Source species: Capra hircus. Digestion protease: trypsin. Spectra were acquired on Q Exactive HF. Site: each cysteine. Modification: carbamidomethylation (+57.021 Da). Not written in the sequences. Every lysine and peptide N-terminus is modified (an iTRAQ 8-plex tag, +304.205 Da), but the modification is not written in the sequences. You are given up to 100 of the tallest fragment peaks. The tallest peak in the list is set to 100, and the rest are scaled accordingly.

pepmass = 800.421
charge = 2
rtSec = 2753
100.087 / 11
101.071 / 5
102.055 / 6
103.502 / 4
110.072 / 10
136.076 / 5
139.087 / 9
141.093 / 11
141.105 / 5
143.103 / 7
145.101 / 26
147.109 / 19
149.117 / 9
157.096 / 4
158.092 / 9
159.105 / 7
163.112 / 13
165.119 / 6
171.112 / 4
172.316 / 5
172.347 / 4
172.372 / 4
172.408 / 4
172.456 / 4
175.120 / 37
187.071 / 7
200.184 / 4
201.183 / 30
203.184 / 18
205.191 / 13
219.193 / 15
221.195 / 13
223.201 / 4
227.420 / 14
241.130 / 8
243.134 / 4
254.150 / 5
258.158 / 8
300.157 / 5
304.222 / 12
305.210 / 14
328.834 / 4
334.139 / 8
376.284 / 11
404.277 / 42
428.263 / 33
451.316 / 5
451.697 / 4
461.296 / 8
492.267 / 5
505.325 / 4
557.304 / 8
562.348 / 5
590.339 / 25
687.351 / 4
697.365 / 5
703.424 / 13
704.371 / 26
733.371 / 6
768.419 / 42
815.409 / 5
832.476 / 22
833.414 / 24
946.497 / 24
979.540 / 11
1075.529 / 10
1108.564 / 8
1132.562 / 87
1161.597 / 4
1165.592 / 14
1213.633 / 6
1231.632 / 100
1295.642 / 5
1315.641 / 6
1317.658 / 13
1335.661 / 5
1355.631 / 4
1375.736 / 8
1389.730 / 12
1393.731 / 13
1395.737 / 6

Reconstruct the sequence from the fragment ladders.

The precursor appears at m/z 800.421 with charge 2+; its neutral mass is 1598.827 Da.

b ions read from the N-terminal end; the starting point is a proton (1.007):
b1 404.277: +403.270 = V with the terminal +304.21
b2 461.296: +57.019 = G
b3 590.339: +129.043 = E
b4 703.424: +113.085 = L/I
b5 832.476: +129.052 = E
b6 979.540: +147.064 = F
b7 1108.564: +129.024 = E
b8 1165.592: +57.028 = G
Last b -> MH+ - H2O (whole peptide): 416.23 = an unresolved gap

Combined: VGELEFEG(416.23 Da). These steps give only the mass of each gap. Any L could be I.

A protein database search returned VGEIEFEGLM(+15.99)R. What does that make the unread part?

LM(+15.99)R weighs 416.221, for the gap of 416.23.
The whole peptide comes to 1598.828 Da, against 1598.827 measured.

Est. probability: 99%
Ion assignments:
ion	m/z
b1	404.277
precursor-CH4SO^2	768.419
y1	175.120
b3	590.339
y8-CH4SO	946.497
b5	832.476
tag ion	305.210
b8	1165.592
b4	703.424
b6	979.540
a1	376.284
y9-CH4SO	1075.529
y1-NH3	158.092
b7	1108.564
b2	461.296
Imm-E	102.055
a3	562.348
y4	492.267